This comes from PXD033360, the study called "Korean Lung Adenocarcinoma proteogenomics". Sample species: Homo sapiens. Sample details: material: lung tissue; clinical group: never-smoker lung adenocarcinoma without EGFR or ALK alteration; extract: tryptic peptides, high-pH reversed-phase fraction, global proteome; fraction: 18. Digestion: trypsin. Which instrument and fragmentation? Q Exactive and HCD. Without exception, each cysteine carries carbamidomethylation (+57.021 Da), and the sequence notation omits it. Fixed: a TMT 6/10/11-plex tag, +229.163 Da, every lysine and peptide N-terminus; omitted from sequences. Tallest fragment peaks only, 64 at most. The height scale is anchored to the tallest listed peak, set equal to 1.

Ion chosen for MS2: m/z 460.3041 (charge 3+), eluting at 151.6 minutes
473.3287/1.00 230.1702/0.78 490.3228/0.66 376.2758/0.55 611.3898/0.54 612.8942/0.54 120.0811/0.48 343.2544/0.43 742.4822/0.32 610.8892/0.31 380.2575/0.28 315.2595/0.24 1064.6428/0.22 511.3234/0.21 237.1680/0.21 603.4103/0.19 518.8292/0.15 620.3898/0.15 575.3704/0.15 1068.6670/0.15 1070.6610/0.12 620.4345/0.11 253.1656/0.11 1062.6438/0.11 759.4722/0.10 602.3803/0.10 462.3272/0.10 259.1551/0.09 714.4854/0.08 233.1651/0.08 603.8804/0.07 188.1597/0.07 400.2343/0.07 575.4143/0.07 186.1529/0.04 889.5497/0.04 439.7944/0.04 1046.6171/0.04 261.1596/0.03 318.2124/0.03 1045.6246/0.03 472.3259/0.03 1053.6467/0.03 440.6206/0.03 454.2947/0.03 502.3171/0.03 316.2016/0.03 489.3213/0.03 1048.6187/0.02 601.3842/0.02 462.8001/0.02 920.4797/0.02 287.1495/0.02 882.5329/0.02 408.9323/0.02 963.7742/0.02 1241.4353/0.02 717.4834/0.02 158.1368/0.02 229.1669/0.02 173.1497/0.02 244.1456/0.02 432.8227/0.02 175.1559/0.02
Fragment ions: 120.08 F immonium | 230.17 tag ion | 233.17 internal-FI-CO | 237.17 y2²⁺ | 261.16 internal-FI | 315.26 a1 | 343.25 b1 | 376.28 y1 | 380.26 b4²⁺ | 462.33 a2 | 473.33 y2 | 490.32 b2 | 502.32 b6²⁺ | 518.83 y6²⁺ | 575.41 a3 | 603.41 b3 | 742.48 b4-NH3 | 759.47 y4-NH3 | 889.55 b5-NH3
Best match: IFIRFPK
Match confidence: 99%
Monoisotopic mass: 1377.8902 Da | Explained intensity: 60% | Cleavages seen: 6 of 6 | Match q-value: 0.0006 | Measured neutral mass: 1377.890 Da